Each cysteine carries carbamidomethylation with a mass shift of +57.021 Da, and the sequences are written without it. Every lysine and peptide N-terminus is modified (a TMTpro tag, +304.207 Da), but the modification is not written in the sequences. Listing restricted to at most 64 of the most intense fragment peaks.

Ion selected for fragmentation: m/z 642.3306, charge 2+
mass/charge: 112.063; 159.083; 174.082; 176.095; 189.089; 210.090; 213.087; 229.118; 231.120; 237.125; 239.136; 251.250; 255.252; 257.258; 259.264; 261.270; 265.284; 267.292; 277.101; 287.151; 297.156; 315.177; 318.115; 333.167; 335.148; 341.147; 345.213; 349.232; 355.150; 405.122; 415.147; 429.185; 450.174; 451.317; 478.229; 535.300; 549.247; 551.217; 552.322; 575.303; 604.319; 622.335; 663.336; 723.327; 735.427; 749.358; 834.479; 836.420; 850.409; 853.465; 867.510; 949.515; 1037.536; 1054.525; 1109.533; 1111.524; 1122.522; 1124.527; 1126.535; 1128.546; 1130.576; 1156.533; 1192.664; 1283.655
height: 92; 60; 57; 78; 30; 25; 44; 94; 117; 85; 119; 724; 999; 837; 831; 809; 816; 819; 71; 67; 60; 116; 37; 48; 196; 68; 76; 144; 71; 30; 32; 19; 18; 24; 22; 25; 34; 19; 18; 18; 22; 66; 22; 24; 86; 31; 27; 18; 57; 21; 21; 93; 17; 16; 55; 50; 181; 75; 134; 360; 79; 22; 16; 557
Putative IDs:
#1 ETSLVDCR (high, 90%)
Elemental formula: C46[13C]7H91N13[15N]2O19S | Bonds covered: 7 of 7 | Stretches of unproven order: none
Peak identities: 335.148 (y2+), 450.174 (y3+), 535.300 (b2+), 549.247 (y4+), 604.319 (b3-H2O+), 622.335 (b3+), 735.427 (b4+), 749.358 (y6+), 834.479 (b5+), 850.409 (y7+), 949.515 (b6+), 1109.533 (b7+), 1283.655 (p+)

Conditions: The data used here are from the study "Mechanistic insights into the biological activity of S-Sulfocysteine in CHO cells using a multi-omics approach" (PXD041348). The analysed material came from Cricetulus griseus. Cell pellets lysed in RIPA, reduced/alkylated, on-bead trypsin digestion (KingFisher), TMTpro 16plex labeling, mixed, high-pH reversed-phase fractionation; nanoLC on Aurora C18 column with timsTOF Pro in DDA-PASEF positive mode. Sample details: run type: fraction series; strain: CHO-K1 GS; material: cells; extract: tryptic peptides, high pH reversed-phase fraction; fraction: fraction 1. Proteins were subjected to digestion with trypsin. These spectra were measured on timsTOF Pro.